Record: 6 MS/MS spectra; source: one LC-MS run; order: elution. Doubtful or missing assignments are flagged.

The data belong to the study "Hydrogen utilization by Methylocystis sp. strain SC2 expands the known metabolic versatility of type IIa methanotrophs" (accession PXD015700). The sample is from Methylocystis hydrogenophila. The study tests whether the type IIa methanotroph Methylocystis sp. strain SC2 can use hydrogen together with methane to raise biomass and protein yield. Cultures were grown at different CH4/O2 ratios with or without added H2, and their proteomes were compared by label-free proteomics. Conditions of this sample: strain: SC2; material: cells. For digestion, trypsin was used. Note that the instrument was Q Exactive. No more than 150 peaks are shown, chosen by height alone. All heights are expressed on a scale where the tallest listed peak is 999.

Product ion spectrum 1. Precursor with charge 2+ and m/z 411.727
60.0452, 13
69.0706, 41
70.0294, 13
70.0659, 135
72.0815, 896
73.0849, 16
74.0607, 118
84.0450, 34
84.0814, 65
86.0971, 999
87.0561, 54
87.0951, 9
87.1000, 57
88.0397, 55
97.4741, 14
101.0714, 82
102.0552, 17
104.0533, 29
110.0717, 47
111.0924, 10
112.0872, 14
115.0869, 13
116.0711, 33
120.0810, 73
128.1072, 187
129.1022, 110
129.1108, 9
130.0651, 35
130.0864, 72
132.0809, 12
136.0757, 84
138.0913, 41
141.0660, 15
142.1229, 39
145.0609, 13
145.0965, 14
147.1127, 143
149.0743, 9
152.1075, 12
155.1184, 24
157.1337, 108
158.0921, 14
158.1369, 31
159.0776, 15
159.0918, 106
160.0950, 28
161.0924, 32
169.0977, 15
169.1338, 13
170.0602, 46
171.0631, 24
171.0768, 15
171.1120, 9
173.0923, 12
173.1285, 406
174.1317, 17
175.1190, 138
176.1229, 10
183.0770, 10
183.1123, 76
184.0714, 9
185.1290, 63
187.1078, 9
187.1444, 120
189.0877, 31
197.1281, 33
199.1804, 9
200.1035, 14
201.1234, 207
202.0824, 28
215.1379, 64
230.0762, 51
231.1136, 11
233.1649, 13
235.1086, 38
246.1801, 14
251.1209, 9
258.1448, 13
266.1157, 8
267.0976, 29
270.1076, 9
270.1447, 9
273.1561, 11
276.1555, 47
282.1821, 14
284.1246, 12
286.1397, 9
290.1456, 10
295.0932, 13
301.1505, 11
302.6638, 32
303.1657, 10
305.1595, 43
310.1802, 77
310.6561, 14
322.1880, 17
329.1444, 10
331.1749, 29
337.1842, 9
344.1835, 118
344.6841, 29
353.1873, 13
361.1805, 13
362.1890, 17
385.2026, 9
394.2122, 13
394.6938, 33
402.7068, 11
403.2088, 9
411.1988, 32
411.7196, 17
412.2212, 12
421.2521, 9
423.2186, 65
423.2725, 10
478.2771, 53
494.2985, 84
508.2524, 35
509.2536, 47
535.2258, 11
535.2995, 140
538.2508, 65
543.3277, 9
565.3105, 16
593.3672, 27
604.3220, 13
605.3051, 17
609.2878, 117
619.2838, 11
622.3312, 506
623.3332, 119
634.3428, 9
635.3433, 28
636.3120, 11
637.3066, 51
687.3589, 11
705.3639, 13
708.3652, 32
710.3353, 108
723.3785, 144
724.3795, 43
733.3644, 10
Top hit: unidentified
Precursor neutral mass: 821.439 Da

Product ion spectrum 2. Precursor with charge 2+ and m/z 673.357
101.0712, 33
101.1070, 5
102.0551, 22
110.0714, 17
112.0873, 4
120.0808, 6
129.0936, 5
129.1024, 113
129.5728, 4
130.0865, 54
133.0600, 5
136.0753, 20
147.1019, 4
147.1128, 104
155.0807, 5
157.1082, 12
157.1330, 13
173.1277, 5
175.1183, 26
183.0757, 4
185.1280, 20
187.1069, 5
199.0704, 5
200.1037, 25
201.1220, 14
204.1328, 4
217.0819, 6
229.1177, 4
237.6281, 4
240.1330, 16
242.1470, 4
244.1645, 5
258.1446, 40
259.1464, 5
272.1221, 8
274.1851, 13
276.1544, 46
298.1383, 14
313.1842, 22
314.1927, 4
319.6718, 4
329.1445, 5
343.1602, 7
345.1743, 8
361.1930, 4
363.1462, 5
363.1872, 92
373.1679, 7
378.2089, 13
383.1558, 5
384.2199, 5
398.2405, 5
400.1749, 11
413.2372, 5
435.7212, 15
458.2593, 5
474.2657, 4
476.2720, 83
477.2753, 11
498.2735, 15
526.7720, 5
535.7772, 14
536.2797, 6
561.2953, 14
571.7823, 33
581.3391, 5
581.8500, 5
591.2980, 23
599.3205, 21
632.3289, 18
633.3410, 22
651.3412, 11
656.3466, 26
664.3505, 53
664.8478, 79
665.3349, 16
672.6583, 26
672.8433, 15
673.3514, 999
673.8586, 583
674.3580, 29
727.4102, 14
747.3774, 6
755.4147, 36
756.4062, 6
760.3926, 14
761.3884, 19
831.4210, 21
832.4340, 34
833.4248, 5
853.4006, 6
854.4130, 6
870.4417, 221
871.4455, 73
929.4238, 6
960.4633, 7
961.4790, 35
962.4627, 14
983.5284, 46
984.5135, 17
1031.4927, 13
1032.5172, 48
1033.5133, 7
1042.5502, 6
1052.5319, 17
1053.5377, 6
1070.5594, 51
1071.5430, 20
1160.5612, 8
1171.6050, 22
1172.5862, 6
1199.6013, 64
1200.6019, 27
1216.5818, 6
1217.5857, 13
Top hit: no reliable match
Precursor neutral mass: 1344.699 Da

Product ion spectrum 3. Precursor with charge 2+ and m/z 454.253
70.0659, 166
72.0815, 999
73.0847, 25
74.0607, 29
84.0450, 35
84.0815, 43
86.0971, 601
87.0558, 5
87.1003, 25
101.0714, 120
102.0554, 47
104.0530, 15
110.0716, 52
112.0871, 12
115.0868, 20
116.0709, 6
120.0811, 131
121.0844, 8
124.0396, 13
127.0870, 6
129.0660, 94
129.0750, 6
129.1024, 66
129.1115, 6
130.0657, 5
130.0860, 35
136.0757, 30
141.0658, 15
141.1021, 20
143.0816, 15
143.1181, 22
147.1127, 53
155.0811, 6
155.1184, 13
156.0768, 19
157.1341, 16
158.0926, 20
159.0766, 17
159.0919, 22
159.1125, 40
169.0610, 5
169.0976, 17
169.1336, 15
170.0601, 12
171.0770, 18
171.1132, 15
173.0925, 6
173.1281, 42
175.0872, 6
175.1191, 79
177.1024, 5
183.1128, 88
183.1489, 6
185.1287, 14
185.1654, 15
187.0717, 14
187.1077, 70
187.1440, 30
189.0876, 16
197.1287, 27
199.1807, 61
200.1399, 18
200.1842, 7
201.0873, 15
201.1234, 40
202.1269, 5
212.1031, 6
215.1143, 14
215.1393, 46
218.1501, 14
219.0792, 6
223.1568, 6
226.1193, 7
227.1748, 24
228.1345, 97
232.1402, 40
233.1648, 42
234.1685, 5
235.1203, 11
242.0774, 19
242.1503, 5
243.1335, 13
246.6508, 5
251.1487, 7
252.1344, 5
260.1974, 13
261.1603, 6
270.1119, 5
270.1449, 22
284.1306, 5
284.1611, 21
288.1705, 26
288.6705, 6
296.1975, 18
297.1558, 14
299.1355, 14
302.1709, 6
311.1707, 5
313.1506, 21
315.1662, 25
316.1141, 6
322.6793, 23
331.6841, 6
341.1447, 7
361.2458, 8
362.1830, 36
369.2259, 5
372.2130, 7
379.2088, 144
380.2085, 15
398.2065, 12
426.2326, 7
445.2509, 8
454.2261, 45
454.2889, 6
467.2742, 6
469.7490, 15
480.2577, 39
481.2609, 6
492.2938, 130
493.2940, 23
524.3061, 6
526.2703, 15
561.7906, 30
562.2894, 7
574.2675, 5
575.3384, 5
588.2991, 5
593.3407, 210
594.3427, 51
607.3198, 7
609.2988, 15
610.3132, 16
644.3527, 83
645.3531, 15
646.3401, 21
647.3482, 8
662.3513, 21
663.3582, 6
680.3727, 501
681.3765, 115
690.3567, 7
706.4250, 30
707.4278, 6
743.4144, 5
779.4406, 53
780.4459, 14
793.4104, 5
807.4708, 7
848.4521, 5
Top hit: no confident match
Precursor neutral mass: 906.491 Da

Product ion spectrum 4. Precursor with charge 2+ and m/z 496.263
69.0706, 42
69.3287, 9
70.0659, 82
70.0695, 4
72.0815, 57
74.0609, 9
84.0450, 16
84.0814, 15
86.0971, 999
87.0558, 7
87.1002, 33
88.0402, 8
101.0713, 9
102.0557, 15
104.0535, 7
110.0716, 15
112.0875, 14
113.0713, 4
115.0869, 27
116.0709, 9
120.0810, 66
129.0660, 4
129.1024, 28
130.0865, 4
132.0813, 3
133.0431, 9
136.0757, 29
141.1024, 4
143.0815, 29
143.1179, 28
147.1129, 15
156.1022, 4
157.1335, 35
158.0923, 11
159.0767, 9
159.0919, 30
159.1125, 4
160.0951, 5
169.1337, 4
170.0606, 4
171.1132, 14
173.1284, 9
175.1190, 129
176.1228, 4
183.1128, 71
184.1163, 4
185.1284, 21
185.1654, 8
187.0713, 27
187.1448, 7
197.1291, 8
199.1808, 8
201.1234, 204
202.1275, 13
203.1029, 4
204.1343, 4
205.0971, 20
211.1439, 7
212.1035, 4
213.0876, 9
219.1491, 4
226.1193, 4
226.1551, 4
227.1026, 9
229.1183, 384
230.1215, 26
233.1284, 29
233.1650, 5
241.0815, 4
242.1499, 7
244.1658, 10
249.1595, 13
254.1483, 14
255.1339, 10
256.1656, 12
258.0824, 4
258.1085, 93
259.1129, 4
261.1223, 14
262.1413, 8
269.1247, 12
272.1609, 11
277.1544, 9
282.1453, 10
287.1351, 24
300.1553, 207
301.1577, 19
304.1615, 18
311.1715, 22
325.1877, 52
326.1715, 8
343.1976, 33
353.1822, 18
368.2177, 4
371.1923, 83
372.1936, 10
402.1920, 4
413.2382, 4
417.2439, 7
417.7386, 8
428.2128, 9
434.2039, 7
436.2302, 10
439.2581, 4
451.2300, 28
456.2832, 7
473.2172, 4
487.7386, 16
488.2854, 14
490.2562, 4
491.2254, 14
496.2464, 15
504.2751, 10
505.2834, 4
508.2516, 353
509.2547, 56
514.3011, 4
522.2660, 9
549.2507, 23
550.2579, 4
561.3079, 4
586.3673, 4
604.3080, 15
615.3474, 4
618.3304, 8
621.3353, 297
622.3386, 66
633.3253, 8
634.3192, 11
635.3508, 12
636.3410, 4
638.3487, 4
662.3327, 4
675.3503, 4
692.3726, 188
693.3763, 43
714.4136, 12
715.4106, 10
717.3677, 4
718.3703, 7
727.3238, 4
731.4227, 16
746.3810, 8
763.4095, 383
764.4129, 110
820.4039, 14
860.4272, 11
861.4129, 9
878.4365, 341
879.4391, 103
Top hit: IDAFGAELR - 0.35; or IDFAGAELR - 0.05
Precursor neutral mass: 990.511 Da
Assignments for the first candidate: 84.0450 imm. E-18; 86.0971 imm. L/I; 87.1002 imm. L/I 13C; 88.0402 imm. D; 101.0713 internal GA-28; 102.0557 imm. E; 112.0875 imm. R-17; 120.0810 imm. F; 129.0660 internal GA; 158.0923 y1-17; 159.0767 internal DA-28; 175.1190 y1; 176.1228 y1 13C; 187.0713 internal DA; 201.1234 a2; 202.1275 a2 13C; 205.0971 internal FG; 229.1183 b2; 230.1215 b2 13C; 258.1085 internal GAE; 259.1129 internal GAE 13C; 272.1609 a3; 282.1453 b3-18; 300.1553 b3; 301.1577 b3 13C; 371.1923 internal GAEL; 372.1936 internal GAEL 13C; 417.2439 y3; 488.2854 y4; 675.3503 y6-17; 692.3726 y6; 693.3763 y6 13C; 746.3810 y7-17; 763.4095 y7; 764.4129 y7 13C; 860.4272 y8-18; 861.4129 y8-17; 878.4365 y8; 879.4391 y8 13C

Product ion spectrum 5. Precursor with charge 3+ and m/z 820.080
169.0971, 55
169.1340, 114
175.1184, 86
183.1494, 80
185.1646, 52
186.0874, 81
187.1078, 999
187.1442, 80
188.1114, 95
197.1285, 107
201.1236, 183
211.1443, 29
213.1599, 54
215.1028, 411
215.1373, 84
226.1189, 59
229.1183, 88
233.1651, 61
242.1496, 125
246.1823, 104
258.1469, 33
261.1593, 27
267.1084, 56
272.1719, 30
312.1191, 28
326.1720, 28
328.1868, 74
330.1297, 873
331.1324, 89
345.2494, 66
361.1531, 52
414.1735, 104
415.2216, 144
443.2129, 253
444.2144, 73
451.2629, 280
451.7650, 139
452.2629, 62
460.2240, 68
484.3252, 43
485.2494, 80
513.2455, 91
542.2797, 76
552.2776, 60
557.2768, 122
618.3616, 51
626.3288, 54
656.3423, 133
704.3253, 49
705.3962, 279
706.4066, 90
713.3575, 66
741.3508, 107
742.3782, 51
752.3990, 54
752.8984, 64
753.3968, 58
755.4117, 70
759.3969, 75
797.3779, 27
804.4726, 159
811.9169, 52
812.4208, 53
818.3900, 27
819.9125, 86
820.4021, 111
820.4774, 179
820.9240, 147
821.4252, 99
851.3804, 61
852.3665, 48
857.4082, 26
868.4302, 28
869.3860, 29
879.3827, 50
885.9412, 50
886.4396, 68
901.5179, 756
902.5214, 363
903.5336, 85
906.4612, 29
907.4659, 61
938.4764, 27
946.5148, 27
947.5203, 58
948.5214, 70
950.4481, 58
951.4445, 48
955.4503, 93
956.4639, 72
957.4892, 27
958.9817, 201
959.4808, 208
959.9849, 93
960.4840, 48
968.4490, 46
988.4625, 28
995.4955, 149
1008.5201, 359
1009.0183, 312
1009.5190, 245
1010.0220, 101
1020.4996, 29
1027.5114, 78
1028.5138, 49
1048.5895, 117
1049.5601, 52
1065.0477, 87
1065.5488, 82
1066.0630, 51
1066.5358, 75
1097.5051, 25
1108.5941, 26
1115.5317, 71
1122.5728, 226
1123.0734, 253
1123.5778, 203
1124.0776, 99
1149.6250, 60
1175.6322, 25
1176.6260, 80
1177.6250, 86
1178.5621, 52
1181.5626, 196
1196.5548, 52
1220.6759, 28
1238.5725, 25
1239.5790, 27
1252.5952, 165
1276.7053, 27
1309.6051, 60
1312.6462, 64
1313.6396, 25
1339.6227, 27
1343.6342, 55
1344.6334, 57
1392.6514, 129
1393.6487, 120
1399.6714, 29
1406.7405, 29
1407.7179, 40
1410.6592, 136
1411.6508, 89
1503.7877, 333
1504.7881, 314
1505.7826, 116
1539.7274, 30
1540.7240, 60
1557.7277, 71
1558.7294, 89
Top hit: none found
Precursor neutral mass: 2457.218 Da

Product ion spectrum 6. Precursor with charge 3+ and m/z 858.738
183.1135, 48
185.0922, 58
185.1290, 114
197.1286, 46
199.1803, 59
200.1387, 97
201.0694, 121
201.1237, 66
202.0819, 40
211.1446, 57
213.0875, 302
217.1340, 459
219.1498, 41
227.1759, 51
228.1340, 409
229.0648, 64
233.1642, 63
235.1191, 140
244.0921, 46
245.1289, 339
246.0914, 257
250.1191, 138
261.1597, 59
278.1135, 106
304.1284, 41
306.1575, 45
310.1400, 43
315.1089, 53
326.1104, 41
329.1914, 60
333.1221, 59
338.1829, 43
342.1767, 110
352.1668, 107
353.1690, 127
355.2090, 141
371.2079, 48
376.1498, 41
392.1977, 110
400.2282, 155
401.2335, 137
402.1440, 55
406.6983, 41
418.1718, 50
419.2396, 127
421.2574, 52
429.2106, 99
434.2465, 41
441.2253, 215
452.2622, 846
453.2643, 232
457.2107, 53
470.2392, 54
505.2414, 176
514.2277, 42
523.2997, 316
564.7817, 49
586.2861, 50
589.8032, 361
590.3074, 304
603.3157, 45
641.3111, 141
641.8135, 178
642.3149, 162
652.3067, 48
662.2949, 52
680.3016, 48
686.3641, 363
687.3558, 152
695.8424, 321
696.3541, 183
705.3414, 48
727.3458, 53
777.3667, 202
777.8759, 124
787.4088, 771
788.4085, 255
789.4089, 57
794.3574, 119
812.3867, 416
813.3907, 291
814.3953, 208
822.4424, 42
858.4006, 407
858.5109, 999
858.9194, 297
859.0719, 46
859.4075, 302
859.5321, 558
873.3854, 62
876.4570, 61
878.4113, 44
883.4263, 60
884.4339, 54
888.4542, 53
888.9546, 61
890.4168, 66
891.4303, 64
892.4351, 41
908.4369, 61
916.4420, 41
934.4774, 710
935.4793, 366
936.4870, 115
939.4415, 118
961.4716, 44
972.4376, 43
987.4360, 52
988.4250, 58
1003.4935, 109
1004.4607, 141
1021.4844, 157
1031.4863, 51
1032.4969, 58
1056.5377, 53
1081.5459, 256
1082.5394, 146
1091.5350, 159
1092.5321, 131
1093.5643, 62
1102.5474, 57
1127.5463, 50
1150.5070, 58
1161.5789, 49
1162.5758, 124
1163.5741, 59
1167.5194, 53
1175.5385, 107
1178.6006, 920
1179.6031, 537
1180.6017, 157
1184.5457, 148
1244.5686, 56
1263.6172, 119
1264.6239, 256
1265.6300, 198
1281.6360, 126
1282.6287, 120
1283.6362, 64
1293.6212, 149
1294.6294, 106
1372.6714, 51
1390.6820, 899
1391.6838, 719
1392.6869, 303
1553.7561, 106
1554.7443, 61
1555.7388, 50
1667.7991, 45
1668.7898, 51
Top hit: no confident match
Precursor neutral mass: 2573.192 Da